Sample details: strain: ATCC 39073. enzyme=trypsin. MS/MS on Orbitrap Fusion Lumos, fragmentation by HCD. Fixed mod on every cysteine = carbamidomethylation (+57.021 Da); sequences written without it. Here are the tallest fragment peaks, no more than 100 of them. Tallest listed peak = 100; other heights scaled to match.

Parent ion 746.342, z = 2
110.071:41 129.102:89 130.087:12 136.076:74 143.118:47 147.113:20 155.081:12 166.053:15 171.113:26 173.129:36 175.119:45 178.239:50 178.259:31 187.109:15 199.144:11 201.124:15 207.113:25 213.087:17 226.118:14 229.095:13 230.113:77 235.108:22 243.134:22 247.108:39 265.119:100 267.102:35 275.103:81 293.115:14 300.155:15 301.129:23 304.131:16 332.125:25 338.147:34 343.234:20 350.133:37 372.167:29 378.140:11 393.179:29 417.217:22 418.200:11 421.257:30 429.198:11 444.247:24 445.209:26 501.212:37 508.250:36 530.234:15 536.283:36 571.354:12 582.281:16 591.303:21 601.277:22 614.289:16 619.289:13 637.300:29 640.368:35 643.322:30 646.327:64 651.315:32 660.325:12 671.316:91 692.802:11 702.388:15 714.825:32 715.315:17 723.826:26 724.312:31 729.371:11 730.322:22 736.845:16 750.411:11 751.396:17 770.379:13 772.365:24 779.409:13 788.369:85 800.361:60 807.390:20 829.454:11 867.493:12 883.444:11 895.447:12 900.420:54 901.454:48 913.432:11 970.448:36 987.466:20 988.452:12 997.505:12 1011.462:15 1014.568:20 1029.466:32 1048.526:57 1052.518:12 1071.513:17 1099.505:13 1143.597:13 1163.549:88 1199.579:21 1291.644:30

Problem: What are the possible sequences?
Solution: {"EYGLEGIEAHYPN": 0.99}

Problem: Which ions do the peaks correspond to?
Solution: 110.071 -> imm H, 136.076 -> imm Y, 213.087 -> y(2)-NH3+, 230.113 -> y(2)+, 265.119 -> a(2)+, 275.103 -> b(2)-H2O+, 293.115 -> b(2)+, 300.155 -> GLE internal, 332.125 -> b(3)-H2O+, 338.147 -> EAH internal, 350.133 -> b(3)+, 372.167 -> AHY internal, 393.179 -> y(3)+, 429.198 -> EGIE internal, 445.209 -> b(4)-H2O+, 501.212 -> EAHY internal, 530.234 -> y(4)+, 601.277 -> y(5)+, 671.316 -> b(12)-H2O++, 730.322 -> y(6)+, 900.420 -> y(8)+, 1011.462 -> y(9)-H2O+, 1029.466 -> y(9)+, 1071.513 -> a(10)+, 1099.505 -> b(10)+, 1199.579 -> y(11)+

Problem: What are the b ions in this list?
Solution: b2, b3 and b10.